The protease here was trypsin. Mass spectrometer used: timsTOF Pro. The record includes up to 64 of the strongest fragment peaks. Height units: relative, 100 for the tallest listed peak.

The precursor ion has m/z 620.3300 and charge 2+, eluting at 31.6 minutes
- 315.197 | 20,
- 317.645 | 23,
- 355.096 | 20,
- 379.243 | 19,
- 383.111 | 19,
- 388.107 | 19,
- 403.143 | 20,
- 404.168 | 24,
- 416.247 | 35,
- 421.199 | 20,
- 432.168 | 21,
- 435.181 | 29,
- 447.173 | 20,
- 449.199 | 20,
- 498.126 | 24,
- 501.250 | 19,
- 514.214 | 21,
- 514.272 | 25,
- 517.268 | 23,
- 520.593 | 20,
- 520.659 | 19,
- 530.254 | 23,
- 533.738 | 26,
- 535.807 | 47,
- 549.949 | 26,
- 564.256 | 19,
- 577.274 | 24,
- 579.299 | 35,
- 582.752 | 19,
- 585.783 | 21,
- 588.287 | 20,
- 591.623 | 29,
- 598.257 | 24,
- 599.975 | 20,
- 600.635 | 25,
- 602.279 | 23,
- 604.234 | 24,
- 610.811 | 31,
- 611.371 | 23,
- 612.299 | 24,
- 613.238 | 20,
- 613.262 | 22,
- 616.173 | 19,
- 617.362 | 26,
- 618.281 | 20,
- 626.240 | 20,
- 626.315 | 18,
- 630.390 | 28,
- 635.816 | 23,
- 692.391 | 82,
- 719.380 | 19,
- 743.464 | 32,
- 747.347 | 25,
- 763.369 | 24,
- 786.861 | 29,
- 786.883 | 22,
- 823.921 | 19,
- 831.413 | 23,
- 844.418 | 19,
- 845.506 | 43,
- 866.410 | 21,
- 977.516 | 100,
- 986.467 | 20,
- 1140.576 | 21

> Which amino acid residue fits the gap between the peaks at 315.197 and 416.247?
The residue matching the gap of 101.050 is threonine (T), residue mass 101.048.

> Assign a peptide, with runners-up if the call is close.
VYGDIIYTPAK [secure]

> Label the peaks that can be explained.
y(3) at 315.20; y(4) at 416.25; y(5) at 579.30; y(6) at 692.39; y(9) at 977.52; y(10) at 1140.58; b(4) at 435.18; b(5)-H2O at 530.25

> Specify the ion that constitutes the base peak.
You are looking at y(9) at m/z 977.516, which corresponds to the last 9 residues (GDIIYTPAK), charge 1+.

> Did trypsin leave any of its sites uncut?
It has none.

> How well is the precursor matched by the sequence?
Calculated m/z: 620.3346; error: -7.4 ppm.

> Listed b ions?
b4.